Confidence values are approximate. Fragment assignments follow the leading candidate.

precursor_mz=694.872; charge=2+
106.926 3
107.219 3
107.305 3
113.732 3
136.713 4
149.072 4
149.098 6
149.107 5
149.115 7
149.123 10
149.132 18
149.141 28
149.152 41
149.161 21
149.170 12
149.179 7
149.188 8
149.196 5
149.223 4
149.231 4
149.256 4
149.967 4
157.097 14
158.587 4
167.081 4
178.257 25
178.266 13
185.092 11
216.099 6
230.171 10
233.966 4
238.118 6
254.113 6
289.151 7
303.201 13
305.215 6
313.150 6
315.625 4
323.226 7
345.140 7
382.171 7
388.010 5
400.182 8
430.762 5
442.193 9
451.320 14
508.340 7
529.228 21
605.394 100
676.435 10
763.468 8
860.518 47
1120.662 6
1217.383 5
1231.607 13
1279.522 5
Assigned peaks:
451.320 → y1
508.340 → y2
605.394 → y3
676.435 → y4
763.468 → y5
860.518 → y6
430.762 → y6^2
185.092 → b2
400.182 → b4
529.228 → b5
167.081 → b2-18
254.113 → b3-18
382.171 → b4-18
157.097 → a2
216.099 → internal SQ
313.150 → internal PSQ
345.140 → internal SQE
442.193 → internal PSQE
305.215 → cleaved tag
Proposed peptides:
1. SPSQEPSAPGK(+304.21) (high, 99%)
Elemental formula: C53[13C]7H98N14[15N]2O21; Calculated monoisotopic mass: 1387.7268 Da; Bond coverage: 8 of 10; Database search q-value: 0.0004; Protein match: Eukaryotic translation initiation factor 3 subunit B (Eif3b, Q8JZQ9); Location: 88-98; Precursor neutral mass: 1387.729 Da

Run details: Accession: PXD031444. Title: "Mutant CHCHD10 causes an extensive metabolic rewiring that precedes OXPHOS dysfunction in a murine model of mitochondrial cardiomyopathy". Organism(s): Mus musculus. Proteolytic enzyme: trypsin. Fragmentation: HCD; instrument: Orbitrap Fusion Lumos.